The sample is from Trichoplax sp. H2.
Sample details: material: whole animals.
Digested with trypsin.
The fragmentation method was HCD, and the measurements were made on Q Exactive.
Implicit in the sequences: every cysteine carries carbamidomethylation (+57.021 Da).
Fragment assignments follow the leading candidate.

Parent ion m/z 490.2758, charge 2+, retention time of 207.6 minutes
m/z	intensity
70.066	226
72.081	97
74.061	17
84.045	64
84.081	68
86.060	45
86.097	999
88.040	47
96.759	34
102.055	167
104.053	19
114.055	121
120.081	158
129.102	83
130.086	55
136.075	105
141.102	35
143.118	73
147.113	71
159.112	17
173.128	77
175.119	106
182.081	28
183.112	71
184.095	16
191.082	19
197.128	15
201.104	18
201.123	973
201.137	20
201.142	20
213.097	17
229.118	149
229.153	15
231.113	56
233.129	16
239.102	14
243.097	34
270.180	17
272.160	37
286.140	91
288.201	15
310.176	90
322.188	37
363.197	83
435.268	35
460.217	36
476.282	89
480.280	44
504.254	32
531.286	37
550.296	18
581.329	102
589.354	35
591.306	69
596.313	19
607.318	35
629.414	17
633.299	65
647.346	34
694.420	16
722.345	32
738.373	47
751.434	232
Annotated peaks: y1 at 147.113, y2 at 310.176, y4 at 480.280, y5 at 581.329, y7 at 751.434, b2 at 229.118, b3 at 286.140, y1-18 at 129.102, y1-17 at 130.086, a1 at 88.040, a2 at 201.123, int(GLT) at 272.160, imm(T) at 74.061, imm(K-17) at 84.081, imm(L/I) at 86.097, imm(Y) at 136.075
Peptide matches:
1. DLGLTGLYK | 99%
Modified residues: none
Error: -1.6 ppm
Matched intensity: 57%
Cleavages seen: 6 of 8
Protein match: EF-hand domain-containing protein (TRIADDRAFT_21712, B3RPL0)
Neutral mass: 978.537 Da
Order not fixed by the main ion series: D1-L2, G6-L7